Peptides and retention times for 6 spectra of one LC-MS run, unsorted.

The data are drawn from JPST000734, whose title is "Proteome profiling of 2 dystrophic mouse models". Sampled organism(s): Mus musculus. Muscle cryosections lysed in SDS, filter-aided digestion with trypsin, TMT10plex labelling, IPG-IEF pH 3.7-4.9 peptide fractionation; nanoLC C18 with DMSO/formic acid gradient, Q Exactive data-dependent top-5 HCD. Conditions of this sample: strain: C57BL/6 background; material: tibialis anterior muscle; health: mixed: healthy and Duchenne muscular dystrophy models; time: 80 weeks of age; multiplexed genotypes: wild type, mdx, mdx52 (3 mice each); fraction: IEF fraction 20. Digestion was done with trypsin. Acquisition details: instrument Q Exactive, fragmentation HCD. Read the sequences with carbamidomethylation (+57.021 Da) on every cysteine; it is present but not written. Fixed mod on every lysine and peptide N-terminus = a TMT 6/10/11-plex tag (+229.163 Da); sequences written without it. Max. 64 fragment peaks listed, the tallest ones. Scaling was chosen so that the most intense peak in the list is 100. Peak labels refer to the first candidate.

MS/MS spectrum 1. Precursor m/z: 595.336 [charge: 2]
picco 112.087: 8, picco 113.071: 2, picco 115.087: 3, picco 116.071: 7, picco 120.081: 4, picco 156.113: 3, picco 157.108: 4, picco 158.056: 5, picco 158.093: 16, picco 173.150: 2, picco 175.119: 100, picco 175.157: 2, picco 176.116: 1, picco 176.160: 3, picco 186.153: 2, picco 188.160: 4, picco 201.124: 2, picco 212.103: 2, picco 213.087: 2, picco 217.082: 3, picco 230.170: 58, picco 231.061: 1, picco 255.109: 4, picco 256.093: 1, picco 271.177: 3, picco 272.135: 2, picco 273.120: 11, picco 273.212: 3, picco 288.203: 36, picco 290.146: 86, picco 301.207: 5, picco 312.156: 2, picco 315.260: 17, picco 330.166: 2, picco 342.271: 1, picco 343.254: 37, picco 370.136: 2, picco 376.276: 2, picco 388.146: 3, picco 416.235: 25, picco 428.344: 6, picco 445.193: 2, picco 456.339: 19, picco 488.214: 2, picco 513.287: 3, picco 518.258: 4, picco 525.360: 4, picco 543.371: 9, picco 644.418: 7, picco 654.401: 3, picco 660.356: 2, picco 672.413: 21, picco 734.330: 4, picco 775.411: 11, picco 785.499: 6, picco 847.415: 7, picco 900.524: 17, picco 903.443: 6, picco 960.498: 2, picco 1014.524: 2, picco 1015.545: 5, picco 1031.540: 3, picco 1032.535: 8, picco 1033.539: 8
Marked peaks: 175.12 = y1; 290.15 = y2; 518.26 = y4; 734.33 = y6; 847.42 = y7; 343.25 = b1; 456.34 = b2; 543.37 = b3; 672.41 = b4; 785.50 = b5; 900.52 = b6; 1015.55 = b7; 157.11 = y1-H2O; 158.09 = y1-NH3; 272.14 = y2-H2O; 273.12 = y2-NH3; 388.15 = y3-NH3; 525.36 = b3-H2O; 654.40 = b4-H2O; 315.26 = a1; 428.34 = a2; 644.42 = a4; 201.12 = internal IS; 217.08 = internal SE; 231.06 = internal DD; 312.16 = internal ISE-H2O; 330.17 = internal ISE; 445.19 = internal SELD; 112.09 = imm R-NH3; 230.17 = cleaved tag
Candidate peptides: {"LISELDDR": "near certain"}
Likely co-fragmented peptide: ADPFQDLR (2+), giving 288.20 = y2; 416.24 = b2; 513.29 = b3; 660.36 = b4; 775.41 = y6; 903.44 = b6
Elution time: 43.1 minutes

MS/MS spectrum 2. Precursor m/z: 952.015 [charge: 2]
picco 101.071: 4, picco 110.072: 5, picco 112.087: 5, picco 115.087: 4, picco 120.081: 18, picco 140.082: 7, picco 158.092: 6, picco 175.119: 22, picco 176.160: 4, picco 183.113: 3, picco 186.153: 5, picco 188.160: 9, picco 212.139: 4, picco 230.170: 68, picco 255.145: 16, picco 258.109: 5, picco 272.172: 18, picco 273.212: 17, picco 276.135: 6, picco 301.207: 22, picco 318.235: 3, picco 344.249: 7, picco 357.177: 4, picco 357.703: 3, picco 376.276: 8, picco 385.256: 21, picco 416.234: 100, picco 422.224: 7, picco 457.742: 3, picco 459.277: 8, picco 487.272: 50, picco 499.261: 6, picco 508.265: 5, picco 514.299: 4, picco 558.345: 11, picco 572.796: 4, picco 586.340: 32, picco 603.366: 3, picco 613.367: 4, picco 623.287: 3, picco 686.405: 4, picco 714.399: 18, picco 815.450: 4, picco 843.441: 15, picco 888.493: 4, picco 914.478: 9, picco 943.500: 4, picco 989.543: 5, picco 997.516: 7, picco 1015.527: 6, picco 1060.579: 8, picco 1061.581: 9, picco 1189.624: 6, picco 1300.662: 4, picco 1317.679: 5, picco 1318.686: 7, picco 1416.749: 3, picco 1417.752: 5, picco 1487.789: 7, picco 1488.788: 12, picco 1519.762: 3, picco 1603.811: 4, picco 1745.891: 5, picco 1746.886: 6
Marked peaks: 175.12 = y1; 272.17 = y2; 385.26 = y3; 514.30 = y4; 613.37 = y5; 888.49 = y7; 989.54 = y8; 1060.58 = y9; 1189.62 = y10; 1317.68 = y11; 1416.75 = y12; 1487.79 = y13; 301.21 = b1; 416.23 = b2; 487.27 = b3; 586.34 = b4; 714.40 = b5; 843.44 = b6; 914.48 = b7; 1015.53 = b8; 158.09 = y1-NH3; 255.15 = y2-NH3; 1300.66 = y11-NH3; 997.52 = b8-H2O; 273.21 = a1; 459.28 = a3; 558.35 = a4; 686.41 = a5; 815.45 = a6; 943.50 = precursor-NH3^2+; 258.11 = internal QE; 276.14 = internal FQ; 357.18 = internal VQE; 101.07 = imm Q; 112.09 = imm R-NH3; 120.08 = imm F; 230.17 = cleaved tag; 1061.58 = y9 13C; 1318.69 = y11 13C; 1417.75 = y12 13C; 1488.79 = y13 13C
Candidate peptides: {"ADAVQEATFQVELPR": "near certain"}
Elution time: 51.4 minutes

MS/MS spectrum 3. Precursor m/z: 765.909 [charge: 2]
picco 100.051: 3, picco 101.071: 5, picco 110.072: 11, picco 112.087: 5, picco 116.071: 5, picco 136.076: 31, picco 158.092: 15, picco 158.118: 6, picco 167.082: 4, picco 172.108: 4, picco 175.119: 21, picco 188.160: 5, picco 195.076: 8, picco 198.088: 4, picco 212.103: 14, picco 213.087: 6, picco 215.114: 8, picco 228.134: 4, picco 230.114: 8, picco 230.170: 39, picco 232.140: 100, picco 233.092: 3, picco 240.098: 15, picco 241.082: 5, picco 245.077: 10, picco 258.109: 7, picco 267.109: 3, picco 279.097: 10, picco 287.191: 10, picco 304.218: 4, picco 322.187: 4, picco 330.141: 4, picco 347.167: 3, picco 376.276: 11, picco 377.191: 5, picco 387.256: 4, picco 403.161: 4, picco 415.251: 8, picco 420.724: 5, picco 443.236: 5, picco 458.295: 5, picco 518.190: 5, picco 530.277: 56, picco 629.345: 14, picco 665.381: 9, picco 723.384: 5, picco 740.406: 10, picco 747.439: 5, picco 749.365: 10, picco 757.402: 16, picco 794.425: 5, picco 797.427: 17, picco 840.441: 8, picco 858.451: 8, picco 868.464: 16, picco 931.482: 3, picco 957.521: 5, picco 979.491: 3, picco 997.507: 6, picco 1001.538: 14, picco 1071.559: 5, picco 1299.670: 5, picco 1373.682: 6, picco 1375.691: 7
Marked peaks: 175.12 = y1; 232.14 = y2; 347.17 = y3; 1001.54 = y9; 287.19 = b1; 415.25 = b2; 530.28 = b3; 629.35 = b4; 757.40 = b5; 858.45 = b6; 957.52 = b7; 1071.56 = b8; 1299.67 = b10; 158.09 = y1-NH3; 215.11 = y2-NH3; 330.14 = y3-NH3; 840.44 = b6-H2O; 387.26 = a2; 212.10 = internal QT-H2O; 228.13 = internal VQ; 230.11 = internal QT; 101.07 = imm Q; 112.09 = imm R-NH3; 230.17 = cleaved tag
Candidate peptides: {"GQDVQTVNIDGR": "near certain"}
Elution time: 29.7 minutes

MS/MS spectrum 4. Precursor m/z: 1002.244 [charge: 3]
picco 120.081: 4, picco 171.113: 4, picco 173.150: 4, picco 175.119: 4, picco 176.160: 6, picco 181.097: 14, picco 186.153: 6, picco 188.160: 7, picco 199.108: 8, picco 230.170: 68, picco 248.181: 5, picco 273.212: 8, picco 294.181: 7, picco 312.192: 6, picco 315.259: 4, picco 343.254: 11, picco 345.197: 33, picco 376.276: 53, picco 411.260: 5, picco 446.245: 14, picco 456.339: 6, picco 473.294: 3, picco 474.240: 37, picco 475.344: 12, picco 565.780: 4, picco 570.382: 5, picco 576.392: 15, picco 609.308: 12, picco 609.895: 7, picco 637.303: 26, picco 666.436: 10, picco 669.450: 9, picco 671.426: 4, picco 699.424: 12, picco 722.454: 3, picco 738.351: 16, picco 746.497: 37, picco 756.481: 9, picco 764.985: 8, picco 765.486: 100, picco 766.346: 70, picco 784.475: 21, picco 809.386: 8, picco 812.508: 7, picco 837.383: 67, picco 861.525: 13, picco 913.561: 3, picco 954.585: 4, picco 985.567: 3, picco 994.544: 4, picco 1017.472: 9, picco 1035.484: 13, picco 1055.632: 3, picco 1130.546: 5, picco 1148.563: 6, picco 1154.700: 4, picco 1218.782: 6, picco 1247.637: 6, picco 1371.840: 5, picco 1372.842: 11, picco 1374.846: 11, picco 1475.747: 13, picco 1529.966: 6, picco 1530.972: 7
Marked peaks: 376.28 = y1; 475.34 = y2; 576.39 = y3; 746.50 = y5; 861.53 = y6; 1218.78 = y7; 609.90 = y7^2+; 666.44 = y8^2+; 1529.97 = y10; 765.49 = y10^2+; 345.20 = b1; 474.24 = b2; 637.30 = b3; 766.35 = b4; 837.38 = b5; 1035.48 = b7; 1148.56 = b8; 1247.64 = b9; 1475.75 = b11; 756.48 = y10-H2O^2+; 1017.47 = b7-H2O; 446.25 = a2; 609.31 = a3; 738.35 = a4; 809.39 = a5; 171.11 = internal GL; 181.10 = internal PT-H2O; 199.11 = internal PT; 294.18 = internal PTI-H2O; 312.19 = internal PTI; 411.26 = internal PTIV; 473.29 = internal KD; 669.45 = internal PTIK; 784.48 = internal PTIKD; 230.17 = cleaved tag; 1530.97 = y10 13C
Candidate peptides: {"DEYEAPTIVLDPTIKDGLTVK": "near certain"}
Elution time: 55.2 minutes

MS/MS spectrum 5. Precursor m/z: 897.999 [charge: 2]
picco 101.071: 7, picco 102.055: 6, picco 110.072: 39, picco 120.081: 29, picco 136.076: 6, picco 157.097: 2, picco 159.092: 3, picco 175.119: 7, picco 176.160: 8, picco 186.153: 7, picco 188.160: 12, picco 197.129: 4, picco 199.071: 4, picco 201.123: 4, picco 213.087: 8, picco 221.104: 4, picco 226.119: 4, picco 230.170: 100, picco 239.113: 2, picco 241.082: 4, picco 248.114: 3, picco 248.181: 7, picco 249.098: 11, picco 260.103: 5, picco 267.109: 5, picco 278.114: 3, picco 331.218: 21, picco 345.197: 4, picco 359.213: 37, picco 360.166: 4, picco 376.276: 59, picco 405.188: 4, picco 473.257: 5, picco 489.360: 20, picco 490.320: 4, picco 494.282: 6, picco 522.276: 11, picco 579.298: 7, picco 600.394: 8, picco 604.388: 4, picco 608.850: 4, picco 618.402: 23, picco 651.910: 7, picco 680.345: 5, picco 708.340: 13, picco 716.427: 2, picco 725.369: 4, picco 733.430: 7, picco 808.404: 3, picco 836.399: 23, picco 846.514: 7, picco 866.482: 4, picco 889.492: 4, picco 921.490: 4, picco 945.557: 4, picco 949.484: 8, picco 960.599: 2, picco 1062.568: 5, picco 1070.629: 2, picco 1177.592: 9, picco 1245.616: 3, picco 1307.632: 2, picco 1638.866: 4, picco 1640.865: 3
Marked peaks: 376.28 = y1; 489.36 = y2; 618.40 = y3; 733.43 = y4; 846.51 = y5; 608.85 = y8^2+; 359.21 = b1; 522.28 = b2; 579.30 = b3; 708.34 = b4; 836.40 = b5; 949.48 = b6; 1062.57 = b7; 1177.59 = b8; 600.39 = y3-H2O; 1070.63 = y7-NH3; 331.22 = a1; 494.28 = a2; 680.35 = a4; 808.40 = a5; 921.49 = a6; 889.49 = precursor-NH3^2+; 101.07 = imm Q; 102.06 = imm E; 136.08 = imm Y; 230.17 = cleaved tag
Candidate peptides: {"EYGEQILDEIK": "near certain"}
Elution time: 52.8 minutes

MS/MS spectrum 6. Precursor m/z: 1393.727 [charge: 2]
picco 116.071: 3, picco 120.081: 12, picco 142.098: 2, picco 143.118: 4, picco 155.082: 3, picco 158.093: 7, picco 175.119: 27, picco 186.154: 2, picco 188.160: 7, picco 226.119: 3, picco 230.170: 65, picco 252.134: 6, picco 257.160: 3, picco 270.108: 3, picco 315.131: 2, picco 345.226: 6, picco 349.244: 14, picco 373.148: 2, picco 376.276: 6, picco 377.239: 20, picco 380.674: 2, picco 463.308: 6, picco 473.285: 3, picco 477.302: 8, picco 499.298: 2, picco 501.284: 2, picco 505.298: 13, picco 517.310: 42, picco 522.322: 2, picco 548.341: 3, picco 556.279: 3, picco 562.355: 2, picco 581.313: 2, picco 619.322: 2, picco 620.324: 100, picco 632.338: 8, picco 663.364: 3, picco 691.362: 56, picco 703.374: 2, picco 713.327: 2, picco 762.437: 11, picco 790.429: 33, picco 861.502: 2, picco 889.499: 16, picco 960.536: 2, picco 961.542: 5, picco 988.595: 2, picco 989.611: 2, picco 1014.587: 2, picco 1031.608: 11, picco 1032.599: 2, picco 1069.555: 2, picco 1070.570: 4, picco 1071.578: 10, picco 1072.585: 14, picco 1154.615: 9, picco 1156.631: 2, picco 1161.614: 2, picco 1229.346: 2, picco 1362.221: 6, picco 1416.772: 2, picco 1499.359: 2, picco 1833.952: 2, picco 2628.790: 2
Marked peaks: 175.12 = y1; 345.23 = y3; 517.31 = y5; 632.34 = y6; 703.37 = y7; 1071.58 = y11; 377.24 = b1; 505.30 = b2; 620.32 = b3; 691.36 = b4; 790.43 = b5; 889.50 = b6; 960.54 = b7; 1161.61 = b9; 158.09 = y1-NH3; 257.16 = y2-NH3; 499.30 = y5-H2O; 1154.62 = y12-CH4SO; 1833.95 = y18-CH4SO; 349.24 = a1; 477.30 = a2; 663.36 = a4; 762.44 = a5; 861.50 = a6; 315.13 = internal QDA; 120.08 = imm F; 230.17 = cleaved tag
Candidate peptides: {"FQDAVVANSFFIM(+15.99)PATVADATAVR": "near certain"}
Elution time: 59.1 minutes